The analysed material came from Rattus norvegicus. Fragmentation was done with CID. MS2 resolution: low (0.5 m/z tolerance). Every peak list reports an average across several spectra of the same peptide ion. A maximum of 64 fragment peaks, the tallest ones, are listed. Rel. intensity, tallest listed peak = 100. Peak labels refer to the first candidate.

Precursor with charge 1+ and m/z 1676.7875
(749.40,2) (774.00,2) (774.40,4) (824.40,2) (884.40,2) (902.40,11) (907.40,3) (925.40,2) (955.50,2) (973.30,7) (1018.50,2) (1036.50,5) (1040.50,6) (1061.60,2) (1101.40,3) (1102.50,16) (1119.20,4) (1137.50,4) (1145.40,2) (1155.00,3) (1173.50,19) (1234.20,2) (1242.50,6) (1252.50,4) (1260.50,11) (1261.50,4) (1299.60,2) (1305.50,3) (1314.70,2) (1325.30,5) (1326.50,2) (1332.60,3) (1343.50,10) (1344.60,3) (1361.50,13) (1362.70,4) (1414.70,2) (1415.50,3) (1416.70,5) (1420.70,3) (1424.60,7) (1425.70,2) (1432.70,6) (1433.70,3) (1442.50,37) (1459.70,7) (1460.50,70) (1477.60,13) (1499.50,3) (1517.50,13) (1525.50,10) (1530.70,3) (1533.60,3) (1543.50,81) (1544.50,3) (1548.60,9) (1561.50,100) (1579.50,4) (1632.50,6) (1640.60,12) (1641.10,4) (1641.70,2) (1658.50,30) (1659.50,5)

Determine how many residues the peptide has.
18 residues.

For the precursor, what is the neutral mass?
By the relation M = (m/z − 1.00728) × 1, M is 1675.780 Da.

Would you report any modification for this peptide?
No, none to report.

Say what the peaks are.
mz,ion
1477.60,y15
1548.60,y16 +A
902.40,b10
1102.50,b12 +AE
1173.50,b13 +A
1260.50,b14 +S
1361.50,b15 +T
1460.50,b16 +V
1561.50,b17 +T
1343.50,b15-H2O
1442.50,b16-H2O
1543.50,b17-H2O
1658.50,prec-H2O
1261.50,b14 iso1
1344.60,b15-H2O iso1
1362.70,b15 iso1
1544.50,b17-H2O iso1

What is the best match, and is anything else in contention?
AGAGPAPDHQAEASTVTP - secure, 99%

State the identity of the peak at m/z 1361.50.
The ion b15 accounts for m/z 1361.50: the first 15 residues (AGAGPAPDHQAEAST), charge 1+.

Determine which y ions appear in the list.
y15 and y16.

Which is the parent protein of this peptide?
T-kininogen 2 (P08932), residues 413 to 430.